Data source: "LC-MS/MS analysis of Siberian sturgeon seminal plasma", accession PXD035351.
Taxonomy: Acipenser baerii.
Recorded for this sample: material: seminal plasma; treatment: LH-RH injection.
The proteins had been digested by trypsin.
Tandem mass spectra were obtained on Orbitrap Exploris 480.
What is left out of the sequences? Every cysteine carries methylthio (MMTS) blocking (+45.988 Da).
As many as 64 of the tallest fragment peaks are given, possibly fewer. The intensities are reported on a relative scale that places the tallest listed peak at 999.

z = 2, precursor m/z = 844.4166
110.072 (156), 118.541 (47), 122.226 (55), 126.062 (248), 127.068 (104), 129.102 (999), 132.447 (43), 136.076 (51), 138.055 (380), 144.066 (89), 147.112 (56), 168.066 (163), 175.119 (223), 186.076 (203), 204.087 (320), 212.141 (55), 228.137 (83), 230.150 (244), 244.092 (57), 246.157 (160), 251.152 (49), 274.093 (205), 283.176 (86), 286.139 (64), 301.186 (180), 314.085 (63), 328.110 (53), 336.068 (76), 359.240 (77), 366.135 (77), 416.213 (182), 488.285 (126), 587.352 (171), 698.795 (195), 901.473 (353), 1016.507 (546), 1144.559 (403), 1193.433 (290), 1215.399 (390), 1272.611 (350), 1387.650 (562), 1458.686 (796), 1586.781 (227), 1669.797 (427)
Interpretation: TKADQQDNAEVEIAR
P(correct): 99%
Mods: none | Elemental formula: C68H114N22O28 | Mass error: +0.8 ppm | Share of listed intensity explained: 50% | Backbone bonds with an ion: 12 of 14 | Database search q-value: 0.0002 | Observed mass: 1686.819 Da
Fragment ions:
175.119	y1
212.141	b2-18
230.150	b2
244.092	int DQ
246.157	y2
283.176	b3-18
301.186	b3
359.240	y3
416.213	b4
488.285	y4
587.352	y5
901.473	y8
1016.507	y9
1144.559	y10
1272.611	y11
1387.650	y12
1458.686	y13
1586.781	y14